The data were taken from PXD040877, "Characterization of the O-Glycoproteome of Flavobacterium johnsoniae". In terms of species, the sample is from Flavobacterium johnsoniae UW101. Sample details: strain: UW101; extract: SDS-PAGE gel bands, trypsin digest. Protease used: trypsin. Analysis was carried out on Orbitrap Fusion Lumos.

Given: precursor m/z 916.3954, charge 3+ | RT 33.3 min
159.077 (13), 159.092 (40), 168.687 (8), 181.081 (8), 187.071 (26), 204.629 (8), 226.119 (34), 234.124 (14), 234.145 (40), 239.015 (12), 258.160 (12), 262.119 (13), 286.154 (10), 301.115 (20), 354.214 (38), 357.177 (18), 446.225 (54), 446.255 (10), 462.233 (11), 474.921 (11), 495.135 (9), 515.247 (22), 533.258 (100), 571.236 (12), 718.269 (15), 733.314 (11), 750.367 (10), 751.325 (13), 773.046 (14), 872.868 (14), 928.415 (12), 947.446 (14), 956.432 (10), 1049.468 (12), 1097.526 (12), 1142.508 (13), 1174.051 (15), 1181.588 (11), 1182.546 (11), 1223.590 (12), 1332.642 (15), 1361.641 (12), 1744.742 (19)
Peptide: GENFDSPQKPFGGDEDYIW[Dioxidation]SPDSK, uncertain, 40%
Peak identities: 234.15 y2, 446.23 y4, 533.26 y5, 751.33 y6, 1142.51 y9, 1744.74 y15, 872.87 y15^2, 1049.47 y18^2, 187.07 b2, 301.12 b3, 515.25 y5-18, 733.31 y6-18, 928.42 y16-17^2, 159.08 a2, 226.12 internal PQ, 234.12 internal NF-28, 262.12 internal NF, 354.21 internal PQK, 159.09 imm(W)